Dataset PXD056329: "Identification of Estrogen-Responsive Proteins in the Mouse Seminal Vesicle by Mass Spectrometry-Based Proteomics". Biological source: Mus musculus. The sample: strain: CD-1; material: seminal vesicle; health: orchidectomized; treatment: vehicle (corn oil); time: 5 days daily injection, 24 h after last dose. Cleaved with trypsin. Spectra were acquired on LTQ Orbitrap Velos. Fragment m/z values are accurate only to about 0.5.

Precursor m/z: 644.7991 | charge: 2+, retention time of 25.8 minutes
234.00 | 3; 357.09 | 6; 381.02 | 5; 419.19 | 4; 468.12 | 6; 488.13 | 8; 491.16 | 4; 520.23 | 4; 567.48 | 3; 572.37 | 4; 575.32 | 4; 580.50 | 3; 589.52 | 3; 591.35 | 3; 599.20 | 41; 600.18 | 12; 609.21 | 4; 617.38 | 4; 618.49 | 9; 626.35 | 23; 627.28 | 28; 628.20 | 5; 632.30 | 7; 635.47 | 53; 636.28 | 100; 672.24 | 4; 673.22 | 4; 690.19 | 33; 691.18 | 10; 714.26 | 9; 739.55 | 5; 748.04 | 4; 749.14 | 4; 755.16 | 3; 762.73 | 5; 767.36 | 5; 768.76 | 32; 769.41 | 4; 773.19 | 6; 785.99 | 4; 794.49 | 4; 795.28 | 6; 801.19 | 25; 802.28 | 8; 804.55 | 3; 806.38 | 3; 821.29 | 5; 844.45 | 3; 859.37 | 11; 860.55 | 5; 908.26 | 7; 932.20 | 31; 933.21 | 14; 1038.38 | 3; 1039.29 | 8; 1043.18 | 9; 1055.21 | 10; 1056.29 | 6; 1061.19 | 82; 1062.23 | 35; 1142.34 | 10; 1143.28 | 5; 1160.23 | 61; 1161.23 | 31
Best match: LDQMFSDAFSK
ID confidence: 0.99
Calculated mass: 1287.5805 Da
Share of listed intensity explained: 23%
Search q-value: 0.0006
Taxon: Mus musculus
Precursor neutral mass: 1287.584 Da
Residues the ladder does not order: L1-Q3, F5-A8
Explained peaks: 635.47 p-H2O²⁺, 932.20 y8, 801.19 y7, 933.21 y8 isotope, 1055.21 b9, 1142.34 b10, 1043.18 y9-NH3, 802.28 y7 isotope, 488.13 b4, 908.26 b8, 357.09 b3, 1056.29 b9 isotope, 1143.28 b10 isotope, 381.02 y3, 234.00 y2, 1038.38 b9-NH3